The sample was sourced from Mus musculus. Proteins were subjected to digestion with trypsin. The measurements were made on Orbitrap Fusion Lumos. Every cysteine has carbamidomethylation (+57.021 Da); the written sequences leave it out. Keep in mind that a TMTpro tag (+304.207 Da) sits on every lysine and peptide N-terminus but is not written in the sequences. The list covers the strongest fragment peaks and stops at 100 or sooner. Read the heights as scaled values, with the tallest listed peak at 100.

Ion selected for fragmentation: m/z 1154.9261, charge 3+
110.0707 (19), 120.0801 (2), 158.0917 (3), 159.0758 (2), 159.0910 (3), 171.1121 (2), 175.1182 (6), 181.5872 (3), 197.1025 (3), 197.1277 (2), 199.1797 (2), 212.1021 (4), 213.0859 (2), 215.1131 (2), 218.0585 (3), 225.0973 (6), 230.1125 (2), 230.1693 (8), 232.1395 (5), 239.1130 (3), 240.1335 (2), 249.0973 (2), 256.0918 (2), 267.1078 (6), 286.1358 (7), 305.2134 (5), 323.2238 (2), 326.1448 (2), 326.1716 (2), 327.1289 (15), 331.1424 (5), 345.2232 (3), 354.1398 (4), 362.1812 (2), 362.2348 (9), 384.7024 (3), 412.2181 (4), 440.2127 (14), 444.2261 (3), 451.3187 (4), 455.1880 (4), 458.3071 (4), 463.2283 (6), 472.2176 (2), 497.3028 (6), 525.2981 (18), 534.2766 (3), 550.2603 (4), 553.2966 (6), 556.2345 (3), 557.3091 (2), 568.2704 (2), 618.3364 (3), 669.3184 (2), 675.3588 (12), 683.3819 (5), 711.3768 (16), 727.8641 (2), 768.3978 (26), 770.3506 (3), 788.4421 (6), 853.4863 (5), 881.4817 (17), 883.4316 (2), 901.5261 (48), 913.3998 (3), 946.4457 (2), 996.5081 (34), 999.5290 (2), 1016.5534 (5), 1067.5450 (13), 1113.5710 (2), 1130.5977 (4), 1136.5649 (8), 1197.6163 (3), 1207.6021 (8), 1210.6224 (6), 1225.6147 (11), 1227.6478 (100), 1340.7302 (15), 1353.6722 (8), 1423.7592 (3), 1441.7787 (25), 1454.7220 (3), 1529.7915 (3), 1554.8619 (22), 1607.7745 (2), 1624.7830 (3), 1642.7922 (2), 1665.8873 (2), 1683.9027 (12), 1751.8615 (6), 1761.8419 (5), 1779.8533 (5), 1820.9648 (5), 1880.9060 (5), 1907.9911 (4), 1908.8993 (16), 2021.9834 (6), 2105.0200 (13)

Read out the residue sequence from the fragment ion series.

The precursor ion at m/z 1154.9261 carries charge 3+, so its neutral mass is 3461.756 Da.

y series | from C-terminus | start H2O + H+ (19.018):
y1 175.1182: +156.1004 = R
y2 232.1395: +57.0213 = G
y3 345.2232: +113.0837 = L/I
y4 458.3071: +113.0839 = L/I
y5 618.3364: +160.0293 = C(+57.02)
y6 675.3588: +57.0224 = G
y7 788.4421: +113.0833 = L/I
y8 901.5261: +113.0840 = L/I
y9 1016.5534: +115.0273 = D
y10 1130.5977: +114.0443 = N
y11 1227.6478: +97.0501 = P
y12 1340.7302: +113.0824 = L/I
y13 1441.7787: +101.0485 = T
y14 1554.8619: +113.0832 = L/I
y15 1683.9027: +129.0408 = E
y16 1820.9648: +137.0621 = H
y17 1907.9911: +87.0263 = S
From the last y ion to the whole peptide (MH+): 1554.77 = an unresolved gap

b ions: N-terminus first, starting mass one proton (1.007):
b1 362.2348: +361.2275 = G with the terminal +304.21
b2 525.2981: +163.0633 = Y
b3 711.3768: +186.0787 = W
b4 768.3978: +57.0210 = G
b5 881.4817: +113.0839 = L/I
b6 996.5081: +115.0264 = D
b7 1067.5450: +71.0369 = A
b9 1225.6147: +158.0697 = a gap that could be A + S, or G + T
b10 1353.6722: +128.0575 = Q
b11 1454.7220: +101.0498 = T
b13 1642.7922: +188.0702 = a gap that could be G + M, or S + T
b14 1779.8533: +137.0611 = H
b15 1908.8993: +129.0460 = E
b16 2021.9834: +113.0841 = L/I

Given the precursor mass, the b ion at 1454.7220 and the y ion at 1907.9911 break bonds that are 101.06 apart: T

What the steps support is GYWGLDA[158.0697]QTTSHELTLPNDLLGCLLGR; they leave the rest open. L is written for L/I.

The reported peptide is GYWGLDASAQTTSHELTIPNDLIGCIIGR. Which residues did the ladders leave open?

The gap of 158.0697 is SA, calculated 158.069.
The peptide's calculated mass is 3461.757 Da.

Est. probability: 0.99
What each peak is: y11 at 1227.6478, y8 at 901.5261, b6 at 996.5081, b4 at 768.3978, y13 at 1441.7787, y14 at 1554.8619, immonium H at 110.0707, b2 at 525.2981, b5 at 881.4817, b15 at 1908.8993, b3 at 711.3768, PND internal at 327.1289, y12 at 1340.7302, IPND internal at 440.2127, b7 at 1067.5450, b17-H2O at 2105.0200, y15 at 1683.9027, y6 at 675.3588, b9 at 1225.6147, b1 at 362.2348, b9-H2O at 1207.6021, b10 at 1353.6722, b8-H2O at 1136.5649, y11-NH3 at 1210.6224, y7 at 788.4421, a2 at 497.3028, y1 at 175.1182, PNDLI internal at 553.2966, a14 at 1751.8615, b16 at 2021.9834, SH internal at 225.0973, HE internal at 267.1078, y2 at 232.1395, IGC internal at 331.1424, b14-H2O at 1761.8419, y9 at 1016.5534, a5 at 853.4863, y16 at 1820.9648, b14 at 1779.8533, a3 at 683.3819, cleaved tag at 305.2134, a15 at 1880.9060, TSHE internal at 455.1880, SHE internal at 354.1398, y4 at 458.3071, y10 at 1130.5977, PN internal at 212.1021, y17 at 1907.9911, SH-CO internal at 197.1025, LIGC internal at 444.2261, immonium W at 159.0910, b11 at 1454.7220, y3 at 345.2232, HE-CO internal at 239.1130, b13-H2O at 1624.7830, y1-NH3 at 158.0917, y13-H2O at 1423.7592, a9 at 1197.6163, GC internal at 218.0585, y5 at 618.3364, AS internal at 159.0758, b13 at 1642.7922, TSH internal at 326.1448, y10-NH3 at 1113.5710, y15-H2O at 1665.8873, HE-H2O internal at 249.0973, GL internal at 171.1121, WGLD internal at 472.2176, b15-NH3^2 at 946.4457, y2-NH3 at 215.1131, y9-NH3 at 999.5290, QT internal at 230.1125